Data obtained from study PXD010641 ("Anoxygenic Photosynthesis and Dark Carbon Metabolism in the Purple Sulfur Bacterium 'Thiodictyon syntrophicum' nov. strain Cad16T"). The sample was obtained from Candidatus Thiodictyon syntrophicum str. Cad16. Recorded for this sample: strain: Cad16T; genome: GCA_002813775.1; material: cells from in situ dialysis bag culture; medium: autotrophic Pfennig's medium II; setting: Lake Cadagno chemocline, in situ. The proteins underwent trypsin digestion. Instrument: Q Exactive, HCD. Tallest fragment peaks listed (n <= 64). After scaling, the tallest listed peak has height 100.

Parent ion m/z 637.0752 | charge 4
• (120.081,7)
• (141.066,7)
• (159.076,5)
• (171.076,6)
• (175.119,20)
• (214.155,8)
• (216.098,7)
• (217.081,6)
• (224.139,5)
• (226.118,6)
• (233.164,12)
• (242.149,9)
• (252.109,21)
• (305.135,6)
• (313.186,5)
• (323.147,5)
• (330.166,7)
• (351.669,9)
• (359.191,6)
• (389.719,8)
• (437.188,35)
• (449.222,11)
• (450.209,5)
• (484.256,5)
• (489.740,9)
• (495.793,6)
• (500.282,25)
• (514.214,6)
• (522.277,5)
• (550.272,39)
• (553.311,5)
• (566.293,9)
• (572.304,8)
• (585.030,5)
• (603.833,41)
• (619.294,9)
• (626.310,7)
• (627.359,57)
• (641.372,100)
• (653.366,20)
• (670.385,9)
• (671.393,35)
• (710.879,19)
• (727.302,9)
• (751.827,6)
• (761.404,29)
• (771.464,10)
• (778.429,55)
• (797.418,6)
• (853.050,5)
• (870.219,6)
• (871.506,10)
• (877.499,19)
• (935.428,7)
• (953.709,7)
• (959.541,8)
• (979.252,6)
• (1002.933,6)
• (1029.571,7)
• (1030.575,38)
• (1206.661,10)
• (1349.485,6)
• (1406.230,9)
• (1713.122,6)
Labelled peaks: 175.119 y1; 641.372 y6; 778.429 y7; 389.719 y7^2+; 877.499 y8; 495.793 y9^2+; 553.311 y10^2+; 1206.661 y11; 603.833 y11^2+; 653.366 y12^2+; 710.879 y13^2+; 761.404 y14^2+; 252.109 b2; 323.147 b3; 437.188 b4; 550.272 b5; 305.135 b3-H2O; 619.294 b6-H2O; 935.428 b10-H2O; 522.277 a5; 141.066 int. TG-H2O; 159.076 int. TG; 216.098 int. TGG; 217.081 int. TD; 226.118 int. PQ; 242.149 int. VAA; 330.166 int. TDL; 359.191 int. LSTG
Leading candidate: HNANLSTGGTATDVTDLVHPQVAAR
Match confidence: very strong, 99%
Also possible: none
PTMs: none; Monoisotopic mass: 2544.2681 Da; Error: +1.4 ppm; Matched intensity: 57%; Source protein: Cyanophycin synthetase (THSYN_26990, A0A2K8UF83); Protein positions: 384-408; Measured neutral mass: 2544.272 Da; Stretches of unproven order: H1-N2, S6-A11, P20-A24